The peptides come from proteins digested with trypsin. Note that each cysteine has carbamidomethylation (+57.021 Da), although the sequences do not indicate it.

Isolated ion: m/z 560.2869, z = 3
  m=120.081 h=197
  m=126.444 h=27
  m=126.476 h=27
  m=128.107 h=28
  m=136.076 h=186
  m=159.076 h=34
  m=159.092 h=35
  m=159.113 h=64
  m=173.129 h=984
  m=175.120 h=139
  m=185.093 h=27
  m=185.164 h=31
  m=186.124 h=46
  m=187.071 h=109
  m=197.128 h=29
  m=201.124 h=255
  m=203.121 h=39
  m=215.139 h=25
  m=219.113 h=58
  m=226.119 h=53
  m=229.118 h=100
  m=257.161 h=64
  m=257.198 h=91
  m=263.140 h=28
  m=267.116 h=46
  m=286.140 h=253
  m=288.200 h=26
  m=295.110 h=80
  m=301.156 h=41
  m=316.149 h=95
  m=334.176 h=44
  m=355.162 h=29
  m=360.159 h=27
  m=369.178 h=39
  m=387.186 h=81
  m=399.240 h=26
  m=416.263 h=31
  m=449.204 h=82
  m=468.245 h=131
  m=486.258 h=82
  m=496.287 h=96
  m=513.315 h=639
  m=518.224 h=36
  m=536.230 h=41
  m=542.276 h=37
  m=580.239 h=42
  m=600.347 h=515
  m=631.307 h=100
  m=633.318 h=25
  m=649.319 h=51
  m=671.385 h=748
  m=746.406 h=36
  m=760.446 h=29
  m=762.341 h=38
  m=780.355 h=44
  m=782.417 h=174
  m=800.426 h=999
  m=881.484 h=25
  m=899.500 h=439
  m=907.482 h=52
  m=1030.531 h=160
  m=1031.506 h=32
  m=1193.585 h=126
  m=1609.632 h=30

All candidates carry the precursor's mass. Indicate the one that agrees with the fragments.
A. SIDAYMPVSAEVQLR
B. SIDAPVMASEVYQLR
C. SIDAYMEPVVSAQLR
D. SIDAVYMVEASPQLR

Choose D, SIDAVYMVEASPQLR.

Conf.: confident, 99%
Fragment annotation: {"175.12": "y1", "288.20": "y2", "416.26": "y3", "513.32": "y4", "257.16": "y4^2", "600.35": "y5", "671.39": "y6", "800.43": "y7", "899.50": "y8", "1030.53": "y9", "1193.59": "y10", "201.12": "b2", "316.15": "b3", "387.19": "b4", "486.26": "b5", "649.32": "b6", "780.36": "b7", "399.24": "y3-NH3", "496.29": "y4-NH3", "782.42": "y7-H2O", "881.48": "y8-H2O", "369.18": "b4-H2O", "468.25": "b5-H2O", "631.31": "b6-H2O", "762.34": "b7-H2O", "173.13": "a2", "159.08": "AS internal", "185.09": "SP internal", "187.07": "DA internal", "226.12": "PQ internal", "229.12": "ID internal", "263.14": "VY internal", "267.12": "YM-CO internal", "286.14": "DAV internal", "295.11": "YM internal", "334.18": "AVY internal", "360.16": "MVE internal", "449.20": "DAVY internal", "136.08": "Y immonium"}